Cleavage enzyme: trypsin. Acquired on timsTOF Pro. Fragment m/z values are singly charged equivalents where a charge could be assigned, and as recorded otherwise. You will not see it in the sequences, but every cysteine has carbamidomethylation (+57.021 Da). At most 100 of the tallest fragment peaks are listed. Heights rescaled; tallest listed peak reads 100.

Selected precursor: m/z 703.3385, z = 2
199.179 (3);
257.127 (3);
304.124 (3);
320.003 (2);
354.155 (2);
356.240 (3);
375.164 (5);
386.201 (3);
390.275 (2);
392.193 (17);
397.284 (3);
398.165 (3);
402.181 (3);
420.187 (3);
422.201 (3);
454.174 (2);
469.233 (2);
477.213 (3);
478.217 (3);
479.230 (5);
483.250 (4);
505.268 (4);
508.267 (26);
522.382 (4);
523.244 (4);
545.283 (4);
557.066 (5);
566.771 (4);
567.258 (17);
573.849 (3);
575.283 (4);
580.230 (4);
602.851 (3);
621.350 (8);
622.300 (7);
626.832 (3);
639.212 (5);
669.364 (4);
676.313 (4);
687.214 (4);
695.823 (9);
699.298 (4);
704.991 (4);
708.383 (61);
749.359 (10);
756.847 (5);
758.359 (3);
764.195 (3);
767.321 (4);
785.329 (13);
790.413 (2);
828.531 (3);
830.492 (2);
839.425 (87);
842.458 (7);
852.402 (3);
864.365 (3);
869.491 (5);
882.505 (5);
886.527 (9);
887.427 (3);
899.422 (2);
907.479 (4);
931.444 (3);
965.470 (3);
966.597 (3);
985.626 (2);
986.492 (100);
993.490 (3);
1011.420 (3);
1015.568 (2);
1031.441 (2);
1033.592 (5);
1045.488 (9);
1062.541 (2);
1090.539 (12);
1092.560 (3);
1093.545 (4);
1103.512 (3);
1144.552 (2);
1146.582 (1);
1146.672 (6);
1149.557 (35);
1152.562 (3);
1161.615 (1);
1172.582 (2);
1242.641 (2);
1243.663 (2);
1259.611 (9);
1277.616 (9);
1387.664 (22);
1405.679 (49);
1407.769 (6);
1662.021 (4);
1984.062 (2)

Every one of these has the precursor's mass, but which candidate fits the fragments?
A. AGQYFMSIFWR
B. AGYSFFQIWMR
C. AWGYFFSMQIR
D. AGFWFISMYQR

A, i.e. AGQYFMSIFWR.

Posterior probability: 99%
Annotated peaks: y(3) = 508.267 | y(4) = 621.350 | y(5) = 708.383 | y(6) = 839.425 | y(7) = 986.492 | y(8) = 1149.557 | y(8)^2 = 575.283 | y(9) = 1277.616 | b(3) = 257.127 | b(4) = 420.187 | b(5) = 567.258 | b(7) = 785.329 | b(9) = 1045.488 | y(8)-17^2 = 566.771 | y(9)-18 = 1259.611 | b(4)-18 = 402.181 | b(7)-18 = 767.321 | a(4) = 392.193 | parent = 1405.679 | internal-FMSI = 479.230